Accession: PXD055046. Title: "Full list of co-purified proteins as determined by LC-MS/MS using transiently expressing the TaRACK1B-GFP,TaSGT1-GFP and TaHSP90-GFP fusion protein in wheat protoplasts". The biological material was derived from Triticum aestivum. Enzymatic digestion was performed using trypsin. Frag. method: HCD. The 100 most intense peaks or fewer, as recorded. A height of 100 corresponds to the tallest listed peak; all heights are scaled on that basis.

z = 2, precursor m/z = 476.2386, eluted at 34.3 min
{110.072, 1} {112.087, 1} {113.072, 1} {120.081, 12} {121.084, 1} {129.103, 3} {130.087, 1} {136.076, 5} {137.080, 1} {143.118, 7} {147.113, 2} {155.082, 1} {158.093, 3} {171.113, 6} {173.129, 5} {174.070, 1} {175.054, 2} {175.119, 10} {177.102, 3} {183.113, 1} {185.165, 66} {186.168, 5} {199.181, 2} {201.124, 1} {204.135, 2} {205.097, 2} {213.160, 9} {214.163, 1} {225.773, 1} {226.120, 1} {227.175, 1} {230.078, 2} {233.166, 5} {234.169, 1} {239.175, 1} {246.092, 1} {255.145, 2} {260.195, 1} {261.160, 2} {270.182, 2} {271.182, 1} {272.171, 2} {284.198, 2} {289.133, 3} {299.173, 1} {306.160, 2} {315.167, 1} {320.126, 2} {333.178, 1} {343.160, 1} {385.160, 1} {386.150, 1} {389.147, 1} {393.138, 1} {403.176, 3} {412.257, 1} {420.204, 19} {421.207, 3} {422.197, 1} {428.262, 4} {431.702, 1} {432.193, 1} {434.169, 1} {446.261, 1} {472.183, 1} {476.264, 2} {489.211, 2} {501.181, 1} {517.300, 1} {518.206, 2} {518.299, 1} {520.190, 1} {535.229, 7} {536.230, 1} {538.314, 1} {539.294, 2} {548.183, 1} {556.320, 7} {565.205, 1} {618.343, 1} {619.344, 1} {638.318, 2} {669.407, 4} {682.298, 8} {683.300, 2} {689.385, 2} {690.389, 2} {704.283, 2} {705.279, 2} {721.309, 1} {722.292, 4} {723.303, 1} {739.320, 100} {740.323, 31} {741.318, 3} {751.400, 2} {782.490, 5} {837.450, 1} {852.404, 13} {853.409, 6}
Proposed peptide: VIGFDNMR
ID confidence: 0.99
Not ruled out: nothing close
PTMs: none
Molecular formula: C41H66N12O12S
Calculated monoisotopic mass: 950.4644 Da
Mass error: -1.8 ppm
Matched intensity: 75%
Bond coverage: 7 of 7
Neutral mass: 950.463 Da
Residues the ladder does not order: none
Fragment matches: 739.320 y6 | 185.165 a2 | 740.323 y6 iso1 | 420.204 y3 | 852.404 y7 | 120.081 immonium F | 175.119 y1 | 213.160 b2 | 682.298 y5 | 535.229 y4 | 143.118 int IG-CO | 171.113 int IG | 853.409 y7 iso1 | 186.168 a2 iso1 | 722.292 y6-NH3 | 403.176 y3-NH3 | 421.207 y3 iso1 | 177.102 int GF-CO | 158.093 y1-NH3 | 289.133 y2-NH3 | 306.160 y2 | 230.078 int DN | 320.126 int GFD | 518.206 y4-NH3 | 270.182 b3 | 683.300 y5 iso1 | 205.097 int GF | 536.230 y4 iso1 | 246.092 int NM | 434.169 int GFDN | 121.084 immonium F iso1 | 721.309 y6-H2O | 112.087 immonium R-NH3 | 214.163 b2 iso1